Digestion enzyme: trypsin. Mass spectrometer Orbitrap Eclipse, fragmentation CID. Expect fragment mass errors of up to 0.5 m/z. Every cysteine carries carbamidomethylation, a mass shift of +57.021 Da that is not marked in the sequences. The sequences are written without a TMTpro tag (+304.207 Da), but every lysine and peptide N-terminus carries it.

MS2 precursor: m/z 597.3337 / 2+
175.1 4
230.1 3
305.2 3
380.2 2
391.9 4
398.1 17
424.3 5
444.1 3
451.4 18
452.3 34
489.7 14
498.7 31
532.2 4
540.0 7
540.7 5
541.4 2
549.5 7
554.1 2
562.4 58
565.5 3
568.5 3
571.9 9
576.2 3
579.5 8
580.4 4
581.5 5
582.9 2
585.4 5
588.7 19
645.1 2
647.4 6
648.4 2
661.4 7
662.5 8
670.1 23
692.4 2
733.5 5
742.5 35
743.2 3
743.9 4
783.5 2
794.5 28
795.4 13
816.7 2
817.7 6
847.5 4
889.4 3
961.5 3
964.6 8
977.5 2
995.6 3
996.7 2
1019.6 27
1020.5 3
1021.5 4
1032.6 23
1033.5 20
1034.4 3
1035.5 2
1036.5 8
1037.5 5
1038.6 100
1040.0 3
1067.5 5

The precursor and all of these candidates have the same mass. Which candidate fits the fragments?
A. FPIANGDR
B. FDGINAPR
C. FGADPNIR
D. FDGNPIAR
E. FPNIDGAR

The answer is A. b and y ions with a match: 10 for A, 4 for B, 5 for C, 4 for D and 6 for E.

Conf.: almost certain, 99%
Identified fragments: y1 175.1, y5 532.2, y7 742.5, b1 452.3, b2 549.5, b3 662.5, b4 733.5, b5 847.5, b7 1019.6, a1 424.3, parent-H2O²⁺ 588.7, b7 iso1 1020.5